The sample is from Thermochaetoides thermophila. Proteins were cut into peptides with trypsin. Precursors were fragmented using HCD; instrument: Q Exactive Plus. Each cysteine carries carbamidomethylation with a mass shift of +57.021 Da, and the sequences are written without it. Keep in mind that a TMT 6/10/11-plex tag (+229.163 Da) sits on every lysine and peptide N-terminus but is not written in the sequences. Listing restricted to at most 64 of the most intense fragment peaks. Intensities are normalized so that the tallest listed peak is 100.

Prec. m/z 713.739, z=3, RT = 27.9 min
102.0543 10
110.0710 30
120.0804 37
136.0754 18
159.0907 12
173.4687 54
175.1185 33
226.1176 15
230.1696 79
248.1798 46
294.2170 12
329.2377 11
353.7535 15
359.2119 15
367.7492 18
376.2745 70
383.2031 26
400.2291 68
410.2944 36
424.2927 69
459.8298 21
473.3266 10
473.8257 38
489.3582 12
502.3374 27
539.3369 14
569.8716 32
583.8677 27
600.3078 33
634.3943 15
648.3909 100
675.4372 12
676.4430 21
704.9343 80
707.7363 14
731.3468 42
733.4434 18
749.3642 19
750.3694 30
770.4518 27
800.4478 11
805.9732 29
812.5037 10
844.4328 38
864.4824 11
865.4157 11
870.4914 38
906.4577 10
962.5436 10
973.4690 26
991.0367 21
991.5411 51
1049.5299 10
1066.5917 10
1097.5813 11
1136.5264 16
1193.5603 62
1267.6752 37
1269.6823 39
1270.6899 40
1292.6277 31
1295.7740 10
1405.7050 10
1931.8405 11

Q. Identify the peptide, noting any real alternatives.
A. KFLVGYELMAEPQR
Match confidence: 0.99

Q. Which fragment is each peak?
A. 175.1185 y1, 400.2291 y3, 600.3078 y5, 731.3468 y6, 844.4328 y7, 973.4690 y8, 1193.5603 y10, 1292.6277 y11, 1405.7050 y12, 294.2170 b1²⁺, 367.7492 b2²⁺, 424.2927 b3²⁺, 473.8257 b4²⁺, 502.3374 b5²⁺, 583.8677 b6²⁺, 1295.7740 b7, 648.3909 b7²⁺, 704.9343 b8²⁺, 770.4518 b9²⁺, 805.9732 b10²⁺, 870.4914 b11²⁺, 383.2031 y3-NH3, 707.7363 p-H2O³⁺, 226.1176 int(PQ), 102.0543 E immonium, 120.0804 F immonium, 136.0754 Y immonium, 230.1696 cleaved tag

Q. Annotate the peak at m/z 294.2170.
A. The peak at m/z 294.2170 belongs to b1²⁺, i.e. the first residue (K), charge 2+.

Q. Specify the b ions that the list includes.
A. b1, b2, b3, b4, b5, b6, b7, b8, b9, b10 and b11.